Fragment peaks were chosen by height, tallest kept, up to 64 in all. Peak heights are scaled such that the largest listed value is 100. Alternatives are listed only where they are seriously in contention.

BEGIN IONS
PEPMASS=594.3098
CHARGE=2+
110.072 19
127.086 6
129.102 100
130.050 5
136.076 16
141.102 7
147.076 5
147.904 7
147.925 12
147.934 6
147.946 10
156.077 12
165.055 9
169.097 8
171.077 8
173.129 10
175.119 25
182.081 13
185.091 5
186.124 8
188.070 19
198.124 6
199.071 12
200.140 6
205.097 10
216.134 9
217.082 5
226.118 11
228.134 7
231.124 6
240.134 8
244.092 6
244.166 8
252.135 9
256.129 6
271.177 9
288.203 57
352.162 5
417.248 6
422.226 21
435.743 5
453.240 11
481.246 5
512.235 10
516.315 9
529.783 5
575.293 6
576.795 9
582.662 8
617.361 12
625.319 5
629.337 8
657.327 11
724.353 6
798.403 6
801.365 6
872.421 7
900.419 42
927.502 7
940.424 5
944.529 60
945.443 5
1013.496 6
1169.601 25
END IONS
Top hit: QDGNRTVEIR
Confidence in the match: very high, 99%
Mods: none | Formula: C47H82N18O18 | Matched intensity: 31% | Bond coverage: 6 of 9 | From protein: Large ribosomal subunit protein uL6 (rpl-9, Q95Y90) | Location: 104-113 | Measured neutral mass: 1186.605 Da
Fragment matches: 175.119 (y1+), 244.092 (b2+), 271.177 (y2-NH3+), 288.203 (y2+), 417.248 (y3+), 435.743 (y7-NH3++), 516.315 (y4+), 617.361 (y5+), 872.421 (a8+), 900.419 (b8+), 927.502 (y8-NH3+), 944.529 (y8+), 1013.496 (b9+)

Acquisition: The sample comes from Caenorhabditis elegans. Sample details: strain: syp-4::ha(ie29); gfp::cosa-1(meIs8); genotype: HA-tagged SYP-4, GFP-tagged COSA-1; material: meiotic nuclei from germline; time: young adult (48 hours after L1); medium: peptone-enriched nematode growth medium with E. coli OP50; treatment: bait: anti-HA antibody (SYP-4::HA); extract: anti-HA immunoprecipitation, in-gel digestion. The proteins underwent chymotrypsin digestion.